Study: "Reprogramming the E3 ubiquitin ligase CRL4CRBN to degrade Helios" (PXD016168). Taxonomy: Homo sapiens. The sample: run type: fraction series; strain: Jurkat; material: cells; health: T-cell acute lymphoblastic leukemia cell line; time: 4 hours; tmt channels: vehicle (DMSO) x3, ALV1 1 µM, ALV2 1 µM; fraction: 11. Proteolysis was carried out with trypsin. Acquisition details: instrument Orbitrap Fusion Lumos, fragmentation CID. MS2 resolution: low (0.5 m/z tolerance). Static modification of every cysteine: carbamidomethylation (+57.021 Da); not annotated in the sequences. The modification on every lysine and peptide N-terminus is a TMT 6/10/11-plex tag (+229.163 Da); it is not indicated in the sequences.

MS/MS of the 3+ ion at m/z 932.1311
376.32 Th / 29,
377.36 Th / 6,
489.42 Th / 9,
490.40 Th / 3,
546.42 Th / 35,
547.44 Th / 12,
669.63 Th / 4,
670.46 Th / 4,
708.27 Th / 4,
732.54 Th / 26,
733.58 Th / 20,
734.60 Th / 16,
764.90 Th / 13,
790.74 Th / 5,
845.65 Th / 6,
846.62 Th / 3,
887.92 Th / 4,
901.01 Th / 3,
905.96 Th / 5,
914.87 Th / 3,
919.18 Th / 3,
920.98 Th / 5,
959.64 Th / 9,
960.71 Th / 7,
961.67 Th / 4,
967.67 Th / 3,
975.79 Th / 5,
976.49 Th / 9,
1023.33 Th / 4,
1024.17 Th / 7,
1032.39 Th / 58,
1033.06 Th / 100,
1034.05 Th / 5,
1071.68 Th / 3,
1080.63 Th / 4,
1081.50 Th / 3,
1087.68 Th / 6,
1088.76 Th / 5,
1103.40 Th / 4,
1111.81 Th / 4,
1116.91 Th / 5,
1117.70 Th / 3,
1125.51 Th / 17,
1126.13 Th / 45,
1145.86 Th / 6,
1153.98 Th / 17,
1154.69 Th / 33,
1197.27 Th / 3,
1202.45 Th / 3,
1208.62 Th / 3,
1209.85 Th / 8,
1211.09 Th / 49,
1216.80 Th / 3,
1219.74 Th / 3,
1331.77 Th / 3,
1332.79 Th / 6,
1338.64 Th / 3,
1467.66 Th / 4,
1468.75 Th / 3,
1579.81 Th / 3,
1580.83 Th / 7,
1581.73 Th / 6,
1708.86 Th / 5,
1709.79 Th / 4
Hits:
- AAGMNM[Oxidation]EEEEELQQNLWGLK [55%]
- AAGM[Oxidation]NMEEEEELQQNLWGLK [35%]
Species: Homo sapiens
Fragment assignments under the best match: y1 (376.32); y1 isotope (377.36); y2 (489.42); y2 isotope (490.40); y3 (546.42); y3 isotope (547.44); y4 (732.54); y5 (845.65); y5 isotope (846.62); y6 (959.64); b16++ (1032.39); y7 (1087.68); b18++ (1153.98); b9 (1208.62); b12 (1579.81)